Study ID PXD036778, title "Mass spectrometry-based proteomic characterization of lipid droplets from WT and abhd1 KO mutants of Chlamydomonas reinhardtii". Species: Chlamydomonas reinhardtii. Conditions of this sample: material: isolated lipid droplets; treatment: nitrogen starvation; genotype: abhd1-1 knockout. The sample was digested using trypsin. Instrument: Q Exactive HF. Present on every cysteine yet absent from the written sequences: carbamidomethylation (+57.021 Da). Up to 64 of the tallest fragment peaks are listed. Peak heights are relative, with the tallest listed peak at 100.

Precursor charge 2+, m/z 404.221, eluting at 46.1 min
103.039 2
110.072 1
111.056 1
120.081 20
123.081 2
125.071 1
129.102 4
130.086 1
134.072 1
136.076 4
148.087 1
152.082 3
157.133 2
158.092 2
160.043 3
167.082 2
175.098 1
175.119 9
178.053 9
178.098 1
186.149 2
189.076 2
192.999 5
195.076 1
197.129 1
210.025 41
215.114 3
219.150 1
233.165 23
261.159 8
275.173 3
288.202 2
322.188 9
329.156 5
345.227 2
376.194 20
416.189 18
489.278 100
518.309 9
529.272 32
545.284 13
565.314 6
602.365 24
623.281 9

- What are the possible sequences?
  1. (ac)-YLGISGR (95%)

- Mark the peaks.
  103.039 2 ?
110.072 1 ?
111.056 1 ?
120.081 20 ?
123.081 2 ?
125.071 1 ?
129.102 4 ?
130.086 1 ?
134.072 1 ?
136.076 4 Y immonium
148.087 1 ?
152.082 3 ?
157.133 2 ?
158.092 2 y1-NH3
160.043 3 ?
167.082 2 ?
175.098 1 ?
175.119 9 y1
178.053 9 ?
178.098 1 ?
186.149 2 ?
189.076 2 ?
192.999 5 ?
195.076 1 ?
197.129 1 ?
210.025 41 ?
215.114 3 y2-NH3
219.150 1 ?
233.165 23 ?
261.159 8 ?
275.173 3 ?
288.202 2 ?
322.188 9 ?
329.156 5 ?
345.227 2 ?
376.194 20 b3
416.189 18 ?
489.278 100 b4
518.309 9 ?
529.272 32 ?
545.284 13 ?
565.314 6 ?
602.365 24 y6
623.281 9 ?

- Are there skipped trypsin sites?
  It has none.

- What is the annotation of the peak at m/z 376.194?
  The signal at m/z 376.194 corresponds to b3, namely the first 3 residues (YLG), charge 1+.